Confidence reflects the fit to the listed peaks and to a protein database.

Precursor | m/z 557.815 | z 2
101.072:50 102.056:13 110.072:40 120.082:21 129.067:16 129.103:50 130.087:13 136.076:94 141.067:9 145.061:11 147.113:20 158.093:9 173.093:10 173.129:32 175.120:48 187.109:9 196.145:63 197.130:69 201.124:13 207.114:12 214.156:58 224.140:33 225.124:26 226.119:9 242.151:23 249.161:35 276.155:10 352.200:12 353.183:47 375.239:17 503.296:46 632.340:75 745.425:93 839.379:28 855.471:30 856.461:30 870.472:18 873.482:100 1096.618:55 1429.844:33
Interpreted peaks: {"y_1 +R": 175.120, "y_3 +SL": 375.239, "y_4 +Q": 503.296, "y_5 +E": 632.340, "y_6 +L": 745.425, "y_7 +Q": 873.482, "b_2 +QL": 242.151, "y_1-NH3": 158.093, "y_7-H2O": 855.471, "y_7-NH3": 856.461, "b_2-H2O": 224.140, "b_2-NH3": 225.124, "b_3-H2O": 352.200, "b_3-NH3": 353.183, "a_1": 101.072, "a_2": 214.156, "internal SL-CO": 173.129, "internal SL": 201.124, "Imm-E": 102.056}
Possible peptides: {"QLQLEQSLR": 0.99}
Calculated monoisotopic mass: 1113.6142 Da
Protein: Tubulin epsilon and delta complex protein 2 (TEDC2, Q7L2K0)
Species: Homo sapiens
Precursor neutral mass: 1113.615 Da

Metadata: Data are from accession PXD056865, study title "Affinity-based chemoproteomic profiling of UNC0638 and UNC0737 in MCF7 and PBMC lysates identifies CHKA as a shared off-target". Origin (species): Homo sapiens. The sample: strain: MCF7; material: whole cell lysate; extract: affinity pull-down on immobilised UNC0965 (biotinylated UNC0638). Protease: trypsin. For these measurements the instrument was Q Exactive. The peak lists were processed by MaxQuant, which moves fragments of known charge to their 1+ m/z.